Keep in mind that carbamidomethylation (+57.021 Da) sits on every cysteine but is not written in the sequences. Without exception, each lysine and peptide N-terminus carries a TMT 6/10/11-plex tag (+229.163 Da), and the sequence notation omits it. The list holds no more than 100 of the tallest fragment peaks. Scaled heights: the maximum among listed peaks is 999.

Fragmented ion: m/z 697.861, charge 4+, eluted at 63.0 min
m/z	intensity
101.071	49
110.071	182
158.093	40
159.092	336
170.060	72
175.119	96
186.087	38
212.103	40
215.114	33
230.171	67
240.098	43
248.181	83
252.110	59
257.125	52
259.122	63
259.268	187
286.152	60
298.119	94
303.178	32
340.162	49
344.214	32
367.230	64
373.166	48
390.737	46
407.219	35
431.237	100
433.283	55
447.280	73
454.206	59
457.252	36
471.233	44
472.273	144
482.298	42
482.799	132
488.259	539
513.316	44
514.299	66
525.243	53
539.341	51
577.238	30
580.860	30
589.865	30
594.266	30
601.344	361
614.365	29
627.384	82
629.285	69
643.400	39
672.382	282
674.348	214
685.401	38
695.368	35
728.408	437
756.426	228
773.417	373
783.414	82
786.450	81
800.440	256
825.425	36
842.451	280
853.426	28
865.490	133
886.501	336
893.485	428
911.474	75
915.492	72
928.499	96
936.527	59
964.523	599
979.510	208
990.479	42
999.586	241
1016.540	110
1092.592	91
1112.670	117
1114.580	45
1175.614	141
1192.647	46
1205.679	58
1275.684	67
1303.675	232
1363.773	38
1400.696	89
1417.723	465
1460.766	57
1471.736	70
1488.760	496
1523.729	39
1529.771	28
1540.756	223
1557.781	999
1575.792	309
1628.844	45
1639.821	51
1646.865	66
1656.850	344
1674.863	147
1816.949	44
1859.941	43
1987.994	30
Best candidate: HFLEHAPNQNASVWQQALGGAAGR (0.99)
Chemical formula: C120[13C]4H187N38[15N]O35; Calculated mass: 2787.4156 Da; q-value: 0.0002; Protein match: Uncharacterized FAD-linked oxidoreductase YgaK (ygaK, Q796Y5); Position in protein: 326-349
Labelled peaks: 101.071 is immonium Q; 110.071 is immonium H; 158.093 is y1-17; 159.092 is immonium W; 175.119 is y1; 186.087 is int. NA; 212.103 is int. PN; 215.114 is y2-17; 230.171 is intact tag; 257.125 is int. QQ; 286.152 is y3-17; 303.178 is y3; 340.162 is int. PNQ; 367.230 is b1; 431.237 is y5; 454.206 is int. PNQN; 471.233 is y6-17; 488.259 is y6; 514.299 is b2; 525.243 is int. PNQNA; 601.344 is y7; 627.384 is b3; 672.382 is y8; 756.426 is b4; 783.414 is y9-17; 800.440 is y9; 865.490 is a5; 893.485 is b5; 911.474 is y10-17; 928.499 is y10; 936.527 is a6; 964.523 is b6; 1114.580 is y11; 1175.614 is b8; 1275.684 is a9; 1303.675 is b9; 1400.696 is b10-17; 1417.723 is b10; 1460.766 is a11; 1471.736 is b11-17; 1488.760 is b11; 1557.781 is b12-18; 1575.792 is b12; 1646.865 is a13; 1656.850 is b13-18; 1674.863 is b13

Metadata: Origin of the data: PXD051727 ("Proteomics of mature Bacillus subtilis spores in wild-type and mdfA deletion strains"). Sample: Bacillus subtilis PY79. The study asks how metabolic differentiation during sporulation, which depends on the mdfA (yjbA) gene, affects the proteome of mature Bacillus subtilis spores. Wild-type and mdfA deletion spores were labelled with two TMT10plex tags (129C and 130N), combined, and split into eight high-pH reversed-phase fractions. Sample details: strain: PY79; material: mature spores; extract: high pH reversed-phase peptide fraction; fraction: 7. Digestion enzyme: trypsin. Data acquired on Orbitrap Fusion.